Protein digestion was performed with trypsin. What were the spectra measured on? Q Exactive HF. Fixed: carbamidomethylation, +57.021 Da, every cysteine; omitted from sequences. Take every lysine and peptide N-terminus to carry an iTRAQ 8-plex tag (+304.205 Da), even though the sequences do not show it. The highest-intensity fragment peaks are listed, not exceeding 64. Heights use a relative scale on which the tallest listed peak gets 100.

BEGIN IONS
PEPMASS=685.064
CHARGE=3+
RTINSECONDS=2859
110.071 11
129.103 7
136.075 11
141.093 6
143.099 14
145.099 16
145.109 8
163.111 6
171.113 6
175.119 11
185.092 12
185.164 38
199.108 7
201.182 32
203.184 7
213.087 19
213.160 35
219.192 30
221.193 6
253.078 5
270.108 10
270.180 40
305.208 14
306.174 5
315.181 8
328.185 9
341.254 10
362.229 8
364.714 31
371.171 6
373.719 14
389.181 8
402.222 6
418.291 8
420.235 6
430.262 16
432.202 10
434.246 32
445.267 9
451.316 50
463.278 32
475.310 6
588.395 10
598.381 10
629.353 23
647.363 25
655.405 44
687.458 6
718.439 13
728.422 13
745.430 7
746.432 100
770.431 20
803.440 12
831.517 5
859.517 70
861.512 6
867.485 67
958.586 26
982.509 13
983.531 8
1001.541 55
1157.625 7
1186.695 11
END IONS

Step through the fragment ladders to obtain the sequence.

The precursor has m/z 685.064 and charge 3+, which gives a neutral mass of 2052.170 Da.

y ions, from the C-terminus, starting at water plus a proton (19.018):
y1 451.316: +432.298 = K(+304.21)
y2 598.381: +147.065 = F
y3 655.405: +57.024 = G
y4 770.431: +115.026 = D
y5 867.485: +97.054 = P
y6 982.509: +115.024 = D
The gap from the last y ion to the whole peptide (MH+) is 1070.67, which corresponds to a gap of unknown composition

b-ion ladder, read starting at the N-terminus, from a single proton (1.007):
b1 362.229: +361.222 = G with the terminal +304.21
b2 463.278: +101.049 = T
b4 647.363: +184.085 = a gap that could be P + S
b5 746.432: +99.069 = V
b6 859.517: +113.085 = L/I
b7 958.586: +99.069 = V
b9 1186.695: +228.109 = a gap that could be D + L/I, or E + V, or M + P

Given the precursor mass, the b ion at 958.586 and the y ion at 982.509 break bonds that are 113.09 apart: L/I

What the steps support is GT<gap 184.085>VLVLDPDGFK; they leave the rest open. Any L could be I.

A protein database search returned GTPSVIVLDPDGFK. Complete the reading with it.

Gap 184.085 -> PS (184.085)
Total: 2052.172 Da calculated, 2052.170 Da from the precursor.

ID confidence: 99%
Fragment annotation: b5 = 746.432; b6 = 859.517; y5 = 867.485; y1 = 451.316; y3 = 655.405; internal VI-28 = 185.164; internal VI = 213.160; y5(2+) = 434.246; b2 = 463.278; b7 = 958.586; b4 = 647.363; b4-18 = 629.353; y4 = 770.431; internal DP = 213.087; cleaved tag = 305.208; a5 = 718.439; b5-18 = 728.422; y6 = 982.509; internal PS = 185.092; b9 = 1186.695; y2 = 598.381; internal PDG = 270.108; internal VLD = 328.185; b2-18 = 445.267; b1 = 362.229; internal TP = 199.108; internal TP-28 = 171.113; a6 = 831.517